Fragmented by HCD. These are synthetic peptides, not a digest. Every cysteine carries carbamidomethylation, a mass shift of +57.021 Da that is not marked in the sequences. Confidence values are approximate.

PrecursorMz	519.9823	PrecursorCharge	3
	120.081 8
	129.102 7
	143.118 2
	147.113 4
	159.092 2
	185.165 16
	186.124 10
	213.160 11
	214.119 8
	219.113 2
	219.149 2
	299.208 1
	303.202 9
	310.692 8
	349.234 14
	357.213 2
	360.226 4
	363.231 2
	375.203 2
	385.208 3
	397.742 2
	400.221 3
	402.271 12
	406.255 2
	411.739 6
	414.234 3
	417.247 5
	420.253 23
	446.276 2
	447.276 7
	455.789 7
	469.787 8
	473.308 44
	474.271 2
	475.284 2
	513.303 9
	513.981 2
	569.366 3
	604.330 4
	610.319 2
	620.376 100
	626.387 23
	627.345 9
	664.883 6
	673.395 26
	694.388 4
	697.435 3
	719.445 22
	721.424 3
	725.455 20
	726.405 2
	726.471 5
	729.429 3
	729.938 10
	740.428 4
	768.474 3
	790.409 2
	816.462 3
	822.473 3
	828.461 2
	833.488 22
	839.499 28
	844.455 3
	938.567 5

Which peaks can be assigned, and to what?
147.113 (y1) | 303.202 (y3) | 402.271 (y4) | 473.308 (y5) | 620.376 (y6) | 310.692 (y6^2) | 719.445 (y7) | 360.226 (y7^2) | 833.488 (y8) | 417.247 (y8^2) | 673.395 (y13^2) | 729.938 (y14^2) | 213.160 (b2) | 569.366 (b5) | 626.387 (b6) | 725.455 (b7) | 363.231 (b7^2) | 839.499 (b8) | 420.253 (b8^2) | 938.567 (b9) | 469.787 (b9^2) | 129.102 (y1-H2O) | 816.462 (y8-NH3) | 664.883 (y13-NH3^2) | 721.424 (y14-NH3^2) | 822.473 (b8-NH3) | 411.739 (b8-NH3^2) | 185.165 (a2) | 513.981 (parent-H2O^3) | 186.124 (int(VN-CO)) | 214.119 (int(VN)) | 219.113 (int(FA)) | 357.213 (int(LKD)) | 375.203 (int(FAVG)) | 385.208 (int(DLGV)) | 414.234 (int(KDLG)) | 120.081 (F immonium)

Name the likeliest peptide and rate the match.
VLKDLGVNVFAVGVK
Probability: 0.99

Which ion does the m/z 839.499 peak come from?
m/z 839.499 corresponds to b8, i.e. the first 8 residues (VLKDLGVN), charge 1+.

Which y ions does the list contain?
y1, y3, y4, y5, y6, y7, y8, y13 and y14.